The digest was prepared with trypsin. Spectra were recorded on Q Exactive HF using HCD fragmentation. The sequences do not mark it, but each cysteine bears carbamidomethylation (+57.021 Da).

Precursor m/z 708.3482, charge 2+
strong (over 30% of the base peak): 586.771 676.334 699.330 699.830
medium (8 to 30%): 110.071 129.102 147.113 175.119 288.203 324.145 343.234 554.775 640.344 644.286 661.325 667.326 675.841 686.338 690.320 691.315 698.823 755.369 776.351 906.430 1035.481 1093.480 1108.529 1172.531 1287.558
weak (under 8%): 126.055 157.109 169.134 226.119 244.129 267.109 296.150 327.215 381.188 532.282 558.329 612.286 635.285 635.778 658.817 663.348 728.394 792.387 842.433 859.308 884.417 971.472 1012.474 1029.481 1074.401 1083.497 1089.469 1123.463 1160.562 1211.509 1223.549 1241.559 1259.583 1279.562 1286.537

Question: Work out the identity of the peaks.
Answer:
157.109 → y1-H2O
175.119 → y1
327.215 → b3
532.282 → y5
612.286 → b12-H2O 2+
640.344 → b6
661.325 → y6
699.330 → parent-H2O 2+
699.830 → parent-NH3 2+
755.369 → b7
776.351 → y7
884.417 → b8
1012.474 → b9
1083.497 → b10
1089.469 → y10
1223.549 → b12-H2O
1241.559 → b12
1259.583 → y12

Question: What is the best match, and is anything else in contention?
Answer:
  RGIPTDDEQATGR | confident, 99%

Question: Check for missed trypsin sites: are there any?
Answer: 1 in total, after R1.

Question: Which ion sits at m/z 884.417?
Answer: The identity of the m/z 884.417 peak is b8: the first 8 residues (RGIPTDDE), charge 1+.

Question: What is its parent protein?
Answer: Cytochrome c oxidase subunit 5B, mitochondrial (SMAX5B_008539, A0A2U9CF52), residues 105 to 117.

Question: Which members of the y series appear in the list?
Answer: y1, y5, y6, y7, y10 and y12.